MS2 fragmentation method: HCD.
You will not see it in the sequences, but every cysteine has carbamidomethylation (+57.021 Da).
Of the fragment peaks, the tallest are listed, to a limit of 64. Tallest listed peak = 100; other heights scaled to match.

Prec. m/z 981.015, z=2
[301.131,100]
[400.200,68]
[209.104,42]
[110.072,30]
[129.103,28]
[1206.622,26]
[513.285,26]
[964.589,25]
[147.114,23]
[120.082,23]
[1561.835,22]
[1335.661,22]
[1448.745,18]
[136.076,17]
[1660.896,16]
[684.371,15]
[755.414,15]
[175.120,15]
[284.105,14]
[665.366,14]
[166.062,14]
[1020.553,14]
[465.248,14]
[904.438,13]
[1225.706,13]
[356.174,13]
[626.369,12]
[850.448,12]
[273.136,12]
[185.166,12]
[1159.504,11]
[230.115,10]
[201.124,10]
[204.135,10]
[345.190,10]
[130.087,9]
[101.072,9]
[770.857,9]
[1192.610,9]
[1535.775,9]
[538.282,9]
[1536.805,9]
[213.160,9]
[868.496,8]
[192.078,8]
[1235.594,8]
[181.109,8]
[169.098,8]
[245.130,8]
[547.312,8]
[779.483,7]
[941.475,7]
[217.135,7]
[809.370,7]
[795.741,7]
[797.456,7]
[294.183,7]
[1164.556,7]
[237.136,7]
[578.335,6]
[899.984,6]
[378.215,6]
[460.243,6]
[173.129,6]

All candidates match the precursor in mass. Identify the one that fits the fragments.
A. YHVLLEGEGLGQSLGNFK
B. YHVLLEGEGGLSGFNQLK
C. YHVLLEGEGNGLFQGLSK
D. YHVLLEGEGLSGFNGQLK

A - YHVLLEGEGLGQSLGNFK. Matched ions (b and y): 18 for A, 13 for B, 13 for C and 14 for D.

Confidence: 0.99
Ions assigned:
| m/z | ion |
|---|---|
| 147.114 | y(1) |
| 294.183 | y(2) |
| 465.248 | y(4) |
| 578.335 | y(5) |
| 665.366 | y(6) |
| 850.448 | y(8) |
| 1020.553 | y(10) |
| 1206.622 | y(12) |
| 1335.661 | y(13) |
| 1448.745 | y(14) |
| 1561.835 | y(15) |
| 1660.896 | y(16) |
| 301.131 | b(2) |
| 400.200 | b(3) |
| 513.285 | b(4) |
| 626.369 | b(5) |
| 755.414 | b(6) |
| 941.475 | b(8) |
| 129.103 | y(1)-H2O |
| 130.087 | y(1)-NH3 |
| 273.136 | a(2) |
| 173.129 | SL-CO internal |
| 185.166 | VL-CO internal |
| 201.124 | SL internal |
| 213.160 | VL internal |
| 237.136 | HV internal |
| 101.072 | immonium Q |
| 110.072 | immonium H |
| 120.082 | immonium F |
| 136.076 | immonium Y |